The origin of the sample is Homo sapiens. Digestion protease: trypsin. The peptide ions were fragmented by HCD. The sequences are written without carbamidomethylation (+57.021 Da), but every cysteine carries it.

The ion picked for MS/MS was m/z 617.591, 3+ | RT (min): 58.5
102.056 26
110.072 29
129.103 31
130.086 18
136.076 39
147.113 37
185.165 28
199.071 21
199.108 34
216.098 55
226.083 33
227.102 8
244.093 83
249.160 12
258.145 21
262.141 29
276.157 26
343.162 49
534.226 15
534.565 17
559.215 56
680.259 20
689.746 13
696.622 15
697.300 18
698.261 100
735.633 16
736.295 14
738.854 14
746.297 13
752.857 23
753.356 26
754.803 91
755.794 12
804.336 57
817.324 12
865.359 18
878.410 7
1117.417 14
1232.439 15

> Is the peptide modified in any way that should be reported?
Nope.

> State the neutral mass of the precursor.
1849.751 Da [(m/z − 1.00728) × 3].

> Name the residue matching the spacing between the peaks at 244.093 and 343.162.
The observed gap, 99.069, agrees with the residue mass of valine (V), 99.068.

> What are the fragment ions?
y1	147.11
y2	276.16
y5	680.26
y6	817.32
y9	1117.42
y9^2+	559.22
y10	1232.44
y11^2+	698.26
y12^2+	754.80
y13^2+	804.34
b2	244.09
b3	343.16
y1-H2O	129.10
y1-NH3	130.09
y2-H2O	258.15
y11-NH3^2+	689.75
y12-NH3^2+	746.30
b2-H2O	226.08
a2	216.10
imm E	102.06
imm H	110.07
imm Y	136.08

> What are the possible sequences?
NEVLYDGENHDCEEK
Estimated probability: 99%

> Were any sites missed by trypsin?
There are none.